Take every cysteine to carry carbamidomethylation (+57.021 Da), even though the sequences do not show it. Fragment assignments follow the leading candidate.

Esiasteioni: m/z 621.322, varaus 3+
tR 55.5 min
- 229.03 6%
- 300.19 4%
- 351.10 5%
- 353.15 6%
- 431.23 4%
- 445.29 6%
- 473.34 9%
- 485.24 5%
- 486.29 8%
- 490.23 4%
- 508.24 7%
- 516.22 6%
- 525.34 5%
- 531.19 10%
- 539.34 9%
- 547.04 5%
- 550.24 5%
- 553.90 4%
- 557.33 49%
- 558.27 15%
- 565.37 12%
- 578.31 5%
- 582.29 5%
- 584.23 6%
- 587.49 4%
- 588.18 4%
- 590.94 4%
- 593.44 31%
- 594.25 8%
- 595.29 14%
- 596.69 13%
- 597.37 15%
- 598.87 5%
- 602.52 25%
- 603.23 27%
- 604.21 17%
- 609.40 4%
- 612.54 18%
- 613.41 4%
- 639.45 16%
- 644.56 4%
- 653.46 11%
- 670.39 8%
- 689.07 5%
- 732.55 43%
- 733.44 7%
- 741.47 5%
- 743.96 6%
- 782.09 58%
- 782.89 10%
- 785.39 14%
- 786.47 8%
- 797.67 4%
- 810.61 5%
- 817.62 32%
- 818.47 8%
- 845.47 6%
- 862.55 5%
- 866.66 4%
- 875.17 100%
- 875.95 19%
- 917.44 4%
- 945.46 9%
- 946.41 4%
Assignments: 875.17 [y15++], 782.09 [y13++], 557.33 [y5], 732.55 [y12++], 817.62 [y14++], 558.27 [y5 iso1], 785.39 [y7], 595.29 [a6], 596.69 [b10++], 653.46 [b11++ or y6-NH3], 473.34 [y8++], 945.46 [y8], 539.34 [b9++ or y5-H2O], 486.29 [b5], 786.47 [y7 iso1], 670.39 [y6], 229.03 [b2], 946.41 [y8 iso1], 300.19 [b3], 917.44 [b8]
Rank 1: LN[+0.9840]AVSHFFCDIPSLLK - 98%
Molecular formula: C86H132N20O24S; Calculated monoisotopic mass: 1860.9444 Da; Backbone bonds with an ion: 9 of 15; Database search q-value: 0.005; Neutral mass: 1860.944 Da

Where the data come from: Sample details: run type: standard; material: synthetic tryptic peptide pool. Tandem mass spectra were obtained on Orbitrap Fusion ETD by means of CID fragmentation. MS2 resolution: low (0.5 m/z tolerance). The peptides are synthetic standards.